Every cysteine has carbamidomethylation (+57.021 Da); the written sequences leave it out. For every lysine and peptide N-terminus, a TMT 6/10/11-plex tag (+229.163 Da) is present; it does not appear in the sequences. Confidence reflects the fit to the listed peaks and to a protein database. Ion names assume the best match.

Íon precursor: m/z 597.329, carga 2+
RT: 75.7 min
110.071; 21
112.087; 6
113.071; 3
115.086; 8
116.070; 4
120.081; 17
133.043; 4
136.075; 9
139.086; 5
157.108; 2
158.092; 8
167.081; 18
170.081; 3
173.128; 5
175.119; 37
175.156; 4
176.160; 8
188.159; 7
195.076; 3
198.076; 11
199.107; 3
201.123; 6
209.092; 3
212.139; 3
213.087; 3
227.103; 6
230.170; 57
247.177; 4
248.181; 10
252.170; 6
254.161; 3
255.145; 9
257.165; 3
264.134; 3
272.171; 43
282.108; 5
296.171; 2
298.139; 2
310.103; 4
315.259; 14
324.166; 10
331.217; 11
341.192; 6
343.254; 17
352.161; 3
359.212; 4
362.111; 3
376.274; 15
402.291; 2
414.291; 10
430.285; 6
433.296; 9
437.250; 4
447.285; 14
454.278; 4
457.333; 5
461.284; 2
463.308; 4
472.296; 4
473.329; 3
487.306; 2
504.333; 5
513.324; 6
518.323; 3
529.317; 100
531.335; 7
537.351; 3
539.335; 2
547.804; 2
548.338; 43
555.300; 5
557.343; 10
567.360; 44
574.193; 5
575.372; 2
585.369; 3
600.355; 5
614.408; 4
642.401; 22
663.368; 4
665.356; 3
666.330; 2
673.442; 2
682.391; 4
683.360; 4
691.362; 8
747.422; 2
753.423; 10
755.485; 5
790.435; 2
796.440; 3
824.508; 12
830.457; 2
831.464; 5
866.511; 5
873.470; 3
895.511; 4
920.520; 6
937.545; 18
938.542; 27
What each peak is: y(1) = 175.119, y(2) = 272.171, b(1) = 343.254, b(2) = 414.291, b(3) = 529.317, b(4) = 642.401, b(5) = 755.485, y(1)-H2O = 157.108, y(1)-NH3 = 158.092, y(2)-H2O = 254.161, y(2)-NH3 = 255.145, y(3)-H3PO4 = 341.192, y(4)-H3PO4 = 454.278, y(5)-H3PO4 = 567.360, y(5)-H2O^2 = 324.166, y(6)-H3PO4 = 682.391, y(7)-H3PO4 = 753.423, b(6)-H3PO4 = 824.508, a(1) = 315.259, a(4) = 614.408, precursor-H3PO4^2 = 548.338, imm. R-NH3 = 112.087, tag ion = 230.170
Candidate: LADILS(ph)PR
Assignment confidence: 0.99
Also possible: none in contention
Modifications: phosphorylation on S6
Calculated monoisotopic mass: 1192.6420 Da
Share of listed intensity explained: 51%
Bonds covered: 7 of 7
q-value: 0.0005
From protein: Rho guanine nucleotide exchange factor 17 (ARHGEF17, Q96PE2)
Residues: 909-916
Neutral mass: 1192.643 Da

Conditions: The sample is from Homo sapiens. Experimental condition: material: biliary tract cancer cells; strain: KKU-213; time: 30 min; extract: Fe(III)-IMAC phosphopeptide enrichment. Enzyme used for proteolysis: trypsin. The instrument in this experiment was Q Exactive.